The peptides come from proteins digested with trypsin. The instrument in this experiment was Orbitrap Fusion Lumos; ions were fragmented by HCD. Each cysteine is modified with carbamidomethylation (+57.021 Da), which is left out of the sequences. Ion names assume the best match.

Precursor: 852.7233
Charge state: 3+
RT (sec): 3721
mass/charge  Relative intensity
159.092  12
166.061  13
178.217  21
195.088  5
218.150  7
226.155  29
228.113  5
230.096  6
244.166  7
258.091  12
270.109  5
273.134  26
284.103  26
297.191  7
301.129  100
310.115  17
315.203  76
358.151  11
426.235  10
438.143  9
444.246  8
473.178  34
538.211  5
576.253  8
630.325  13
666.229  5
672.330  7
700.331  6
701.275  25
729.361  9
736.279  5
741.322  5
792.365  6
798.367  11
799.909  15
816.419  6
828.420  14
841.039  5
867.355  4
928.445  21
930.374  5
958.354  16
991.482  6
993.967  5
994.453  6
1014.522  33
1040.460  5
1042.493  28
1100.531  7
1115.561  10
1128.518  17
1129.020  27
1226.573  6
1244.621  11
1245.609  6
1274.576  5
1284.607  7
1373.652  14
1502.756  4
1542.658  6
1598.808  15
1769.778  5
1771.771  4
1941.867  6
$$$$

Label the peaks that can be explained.
218.150: y2 +AK, 315.203: y3 +P, 444.246: y4 +E, 630.325: y5 +W, 816.419: y7 +SV, 1014.522: y9 +PT, 1115.561: y10 +T, 1244.621: y11 +E, 1373.652: y12 +E, 1598.808: y14 +PK, 799.909: y14(2+), 928.445: y16(2+) +PC, 993.967: y17(2+) +M, 1042.493: y18(2+) +P, 1128.518: y20(2+) +GD, 798.367: y21(3+) +H, 301.129: b2 +YH, 358.151: b3 +G, 473.178: b4 +D, 701.275: b6 +PM, 958.354: b8 +PC, 297.191: y3-18, 426.235: y4-18, 273.134: a2, 195.088: HG internal, 226.155: PK internal, 230.096: PC-28 internal, 258.091: PC internal, 270.109: GDP internal, 310.115: HGD internal, 700.331: PTSVWE internal, 741.322: PCPKEE internal, 159.092: Imm-W, 1129.020: y20(2+) iso1

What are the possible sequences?
YHGDPMPCPKEETPTSVWEPAK
Posterior probability: 0.99
Other possibilities: none